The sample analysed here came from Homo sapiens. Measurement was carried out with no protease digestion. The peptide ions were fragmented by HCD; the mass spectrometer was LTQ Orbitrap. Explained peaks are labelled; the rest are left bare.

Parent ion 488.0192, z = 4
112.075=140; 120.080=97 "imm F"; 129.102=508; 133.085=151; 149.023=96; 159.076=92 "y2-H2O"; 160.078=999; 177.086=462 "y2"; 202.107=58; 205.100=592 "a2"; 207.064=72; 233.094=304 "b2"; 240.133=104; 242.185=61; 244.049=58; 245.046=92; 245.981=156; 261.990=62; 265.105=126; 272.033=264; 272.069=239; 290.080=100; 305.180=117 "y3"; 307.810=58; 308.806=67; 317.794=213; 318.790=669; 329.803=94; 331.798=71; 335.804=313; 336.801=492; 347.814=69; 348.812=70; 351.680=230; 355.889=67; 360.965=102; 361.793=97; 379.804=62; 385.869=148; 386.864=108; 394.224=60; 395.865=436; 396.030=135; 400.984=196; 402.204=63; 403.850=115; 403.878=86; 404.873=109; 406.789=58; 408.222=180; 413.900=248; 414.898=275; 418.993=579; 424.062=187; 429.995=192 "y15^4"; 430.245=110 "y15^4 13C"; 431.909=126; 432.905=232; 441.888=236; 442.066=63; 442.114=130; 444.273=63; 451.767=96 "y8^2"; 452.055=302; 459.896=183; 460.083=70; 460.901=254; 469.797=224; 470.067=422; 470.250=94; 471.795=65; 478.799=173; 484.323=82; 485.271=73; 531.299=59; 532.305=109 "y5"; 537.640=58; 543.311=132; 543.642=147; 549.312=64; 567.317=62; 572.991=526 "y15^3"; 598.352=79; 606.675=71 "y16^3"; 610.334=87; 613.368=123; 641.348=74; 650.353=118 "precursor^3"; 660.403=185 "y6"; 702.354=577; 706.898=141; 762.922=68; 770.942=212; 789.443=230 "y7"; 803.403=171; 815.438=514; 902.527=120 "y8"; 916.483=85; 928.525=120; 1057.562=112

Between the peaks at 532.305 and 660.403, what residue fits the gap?
That is a gap of 128.098, so it matches lysine (K) (residue mass 128.095).

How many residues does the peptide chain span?
The peptide is 17 residues long.

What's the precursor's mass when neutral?
M = (m/z − 1.00728) × 4 = 1948.048 Da.

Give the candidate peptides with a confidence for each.
MTPTRFAEIIEKNLKSA (prob. 99%)